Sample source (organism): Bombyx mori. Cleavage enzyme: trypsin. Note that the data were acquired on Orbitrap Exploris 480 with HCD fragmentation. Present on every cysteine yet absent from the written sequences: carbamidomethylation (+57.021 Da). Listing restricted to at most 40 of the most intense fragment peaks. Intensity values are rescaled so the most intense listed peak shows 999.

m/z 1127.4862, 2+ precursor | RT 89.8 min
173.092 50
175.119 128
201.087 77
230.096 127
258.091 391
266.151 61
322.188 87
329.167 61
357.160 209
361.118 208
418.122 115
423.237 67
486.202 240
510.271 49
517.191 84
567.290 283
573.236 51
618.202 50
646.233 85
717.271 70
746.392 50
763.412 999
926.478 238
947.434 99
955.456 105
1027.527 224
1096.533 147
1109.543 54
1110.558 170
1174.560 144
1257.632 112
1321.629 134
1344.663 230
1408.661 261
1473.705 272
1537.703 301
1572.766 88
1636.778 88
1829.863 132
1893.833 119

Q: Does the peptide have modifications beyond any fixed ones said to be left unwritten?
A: Yes, the following: oxidation on M10.

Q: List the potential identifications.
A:
1) AECPCVESFM[+15.9949]TYPVGSTFR 99%

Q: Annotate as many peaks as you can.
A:
- 173.092: a2
- 175.119: y1
- 201.087: b2
- 230.096: internal CP-CO
- 258.091: internal CP
- 322.188: y2
- 357.160: internal PCV
- 361.118: b3
- 418.122: internal CPC
- 423.237: y3
- 486.202: internal PCVE
- 510.271: y4
- 517.191: internal CPCV
- 567.290: y5
- 573.236: internal PCVES
- 618.202: b5
- 717.271: b6
- 746.392: y7-NH3
- 763.412: y7
- 926.478: y8
- 947.434: y16++
- 1027.527: y9
- 1110.558: y10-CH4SO
- 1174.560: y10
- 1257.632: y11-CH4SO
- 1321.629: y11
- 1344.663: y12-CH4SO
- 1408.661: y12
- 1473.705: y13-CH4SO
- 1537.703: y13
- 1572.766: y14-CH4SO
- 1636.778: y14
- 1829.863: y16-CH4SO

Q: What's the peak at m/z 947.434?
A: The ion y16++ gives the peak at m/z 947.434; it corresponds to the last 16 residues (PCVESFMTYPVGSTFR), charge 2+.

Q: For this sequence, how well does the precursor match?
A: That is an error of +1.7 ppm, since the calculated m/z is 1127.4843.

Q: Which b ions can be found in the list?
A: b2, b3, b5 and b6.